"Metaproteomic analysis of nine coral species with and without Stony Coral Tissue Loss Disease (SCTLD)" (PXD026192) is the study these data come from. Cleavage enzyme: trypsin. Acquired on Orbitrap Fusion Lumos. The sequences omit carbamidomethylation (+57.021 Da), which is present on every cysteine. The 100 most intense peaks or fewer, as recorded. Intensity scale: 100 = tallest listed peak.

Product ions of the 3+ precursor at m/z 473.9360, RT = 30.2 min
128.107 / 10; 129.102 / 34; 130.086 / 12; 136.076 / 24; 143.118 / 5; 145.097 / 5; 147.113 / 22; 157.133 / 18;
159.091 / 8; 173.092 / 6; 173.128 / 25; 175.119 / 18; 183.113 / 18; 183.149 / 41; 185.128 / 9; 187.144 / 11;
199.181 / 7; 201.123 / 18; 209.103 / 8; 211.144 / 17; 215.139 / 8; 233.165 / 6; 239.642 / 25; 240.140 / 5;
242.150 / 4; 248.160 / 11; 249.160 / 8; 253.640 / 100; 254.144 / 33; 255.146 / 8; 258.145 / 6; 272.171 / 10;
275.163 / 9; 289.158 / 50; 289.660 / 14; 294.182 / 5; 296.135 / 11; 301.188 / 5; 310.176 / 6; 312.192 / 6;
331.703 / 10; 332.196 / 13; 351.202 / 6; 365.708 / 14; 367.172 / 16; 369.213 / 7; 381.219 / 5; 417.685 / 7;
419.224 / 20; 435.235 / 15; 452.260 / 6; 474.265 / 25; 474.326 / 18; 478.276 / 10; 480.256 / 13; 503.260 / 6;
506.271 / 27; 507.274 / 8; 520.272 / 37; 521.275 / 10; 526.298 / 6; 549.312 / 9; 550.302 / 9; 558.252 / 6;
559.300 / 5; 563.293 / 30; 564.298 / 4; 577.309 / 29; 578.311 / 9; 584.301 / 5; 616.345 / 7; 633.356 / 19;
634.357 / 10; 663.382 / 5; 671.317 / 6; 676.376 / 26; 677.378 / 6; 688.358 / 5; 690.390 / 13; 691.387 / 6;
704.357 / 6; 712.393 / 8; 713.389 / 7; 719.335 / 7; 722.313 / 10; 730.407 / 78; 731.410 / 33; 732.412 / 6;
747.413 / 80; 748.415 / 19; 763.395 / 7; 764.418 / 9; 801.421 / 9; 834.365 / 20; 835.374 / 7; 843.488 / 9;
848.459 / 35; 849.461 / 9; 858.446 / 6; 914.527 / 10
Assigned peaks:
129.102 y(1)-H2O
130.086 y(1)-NH3
147.113 y(1)
157.133 int AL-CO
173.128 int IS-CO
183.113 int IS-H2O
183.149 a(2)
185.128 int AL
187.144 int LT-CO
201.123 int IS
209.103 int AH
211.144 b(2)
215.139 int LT
253.640 b(5)++
254.144 b(5)++ isotope
258.145 y(2)-NH3
289.158 b(6)++
289.660 b(6)++ isotope
294.182 int PLT-H2O
296.135 int SAH
312.192 int PLT
332.196 y(3)
351.202 b(4)-H2O
365.708 y(7)++
367.172 int SAHA
369.213 b(4)
419.224 y(4)
478.276 a(5)
506.271 b(5)
507.274 b(5) isotope
520.272 y(5)
521.275 y(5) isotope
526.298 y(10)++
549.312 a(6)
559.300 b(6)-H2O
577.309 b(6)
578.311 b(6) isotope
584.301 int PLTSGQ
633.356 y(6)
634.357 y(6) isotope
690.390 b(7)
712.393 y(7)-H2O
730.407 y(7)
731.410 y(7) isotope
732.412 y(7) 2nd isotope
843.488 y(8)
914.527 y(9)
Proposed peptides:
- PISAHALPLTSGQK 99%
Modifications: none | Chemical formula: C63H106N18O19 | Theoretical neutral mass: 1418.7882 Da | Error: -1.4 ppm | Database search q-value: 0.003 | Order not fixed by the main ion series: P1-I2, S3-A4, G12-Q13